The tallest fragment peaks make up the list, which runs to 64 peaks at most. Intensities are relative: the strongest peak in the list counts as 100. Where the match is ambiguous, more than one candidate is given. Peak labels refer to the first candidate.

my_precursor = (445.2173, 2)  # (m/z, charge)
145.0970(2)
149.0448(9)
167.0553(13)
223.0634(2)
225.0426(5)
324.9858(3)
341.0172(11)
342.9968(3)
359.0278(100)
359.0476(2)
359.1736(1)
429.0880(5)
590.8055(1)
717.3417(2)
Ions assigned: a2 145.0970; y7++ 359.1736; y7 717.3417
Possible sequences:
* TASGGHFGR (45%)
Precursor neutral mass: 888.420 Da

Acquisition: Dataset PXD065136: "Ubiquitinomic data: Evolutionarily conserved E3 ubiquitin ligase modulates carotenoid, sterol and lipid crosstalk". The sample analysed here came from Phaffia rhodozyma. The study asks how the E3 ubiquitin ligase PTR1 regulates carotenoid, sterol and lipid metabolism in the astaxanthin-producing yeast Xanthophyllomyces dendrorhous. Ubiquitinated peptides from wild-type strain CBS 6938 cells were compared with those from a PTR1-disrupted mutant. Recorded for this sample: strain: CBS 6938; material: cells; time: 12 h culture; extract: K-ε-GG ubiquitin remnant peptide enrichment. The proteins underwent trypsin digestion. Fragmentation was carried out by HCD, with Q Exactive HF-X as the instrument.